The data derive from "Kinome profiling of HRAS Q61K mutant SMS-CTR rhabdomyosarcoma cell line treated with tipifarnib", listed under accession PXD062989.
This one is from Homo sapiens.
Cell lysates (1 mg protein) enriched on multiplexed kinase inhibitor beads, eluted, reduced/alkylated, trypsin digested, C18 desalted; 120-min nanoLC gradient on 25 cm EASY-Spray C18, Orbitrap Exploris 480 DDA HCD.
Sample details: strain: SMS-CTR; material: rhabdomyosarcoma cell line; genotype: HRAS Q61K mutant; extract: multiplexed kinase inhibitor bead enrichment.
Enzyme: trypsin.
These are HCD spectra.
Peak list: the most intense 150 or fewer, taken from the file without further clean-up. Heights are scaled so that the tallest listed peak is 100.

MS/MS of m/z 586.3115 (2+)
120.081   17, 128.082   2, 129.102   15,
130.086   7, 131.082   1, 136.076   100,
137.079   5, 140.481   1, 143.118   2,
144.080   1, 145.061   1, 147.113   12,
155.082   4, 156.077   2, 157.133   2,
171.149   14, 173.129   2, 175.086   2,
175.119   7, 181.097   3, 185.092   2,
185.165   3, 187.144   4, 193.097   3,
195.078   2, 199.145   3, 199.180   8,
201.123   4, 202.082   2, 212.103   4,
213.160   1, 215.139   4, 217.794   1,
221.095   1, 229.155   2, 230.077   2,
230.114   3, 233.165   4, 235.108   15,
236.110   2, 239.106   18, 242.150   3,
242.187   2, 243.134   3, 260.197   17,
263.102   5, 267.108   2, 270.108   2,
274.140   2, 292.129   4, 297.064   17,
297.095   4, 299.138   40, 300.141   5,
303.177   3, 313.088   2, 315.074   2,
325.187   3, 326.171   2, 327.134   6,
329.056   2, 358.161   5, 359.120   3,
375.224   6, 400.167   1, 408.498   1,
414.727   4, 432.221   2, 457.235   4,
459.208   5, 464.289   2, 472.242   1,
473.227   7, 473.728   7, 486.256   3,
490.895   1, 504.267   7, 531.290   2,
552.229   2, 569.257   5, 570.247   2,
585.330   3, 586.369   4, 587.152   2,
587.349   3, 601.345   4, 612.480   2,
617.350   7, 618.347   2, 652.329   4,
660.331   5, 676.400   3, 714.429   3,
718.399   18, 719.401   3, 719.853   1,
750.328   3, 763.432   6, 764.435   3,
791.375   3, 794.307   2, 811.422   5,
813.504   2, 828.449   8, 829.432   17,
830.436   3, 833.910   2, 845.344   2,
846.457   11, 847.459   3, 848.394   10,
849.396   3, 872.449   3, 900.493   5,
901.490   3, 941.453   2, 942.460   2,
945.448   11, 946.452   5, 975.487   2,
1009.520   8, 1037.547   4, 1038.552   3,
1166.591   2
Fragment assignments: 175.119 y1 +R, 303.177 y2 +Q, 432.221 y3 +E, 531.290 y4 +V, 660.331 y5 +E, 791.375 y6 +M, 848.394 y7 +G, 945.448 y8 +P, 473.227 y8^2, 199.180 a2, 473.728 y8^2 iso1, 849.396 y7 iso1, 946.452 y8 iso1
Proposed peptides:
- ILPGMEVEQR [0.90]
PTMs: none | Chemical formula: C50H86N14O16S | Theoretical neutral mass: 1170.6067 Da | Precursor mass error: +1.5 ppm | Explained intensity: 11% | Bonds covered: 8 of 9 | Protein match: Midasin (MDN1, Q9NU22) | Position in protein: 4444-4453 | Neutral mass: 1170.608 Da | Residues the ladder does not order: none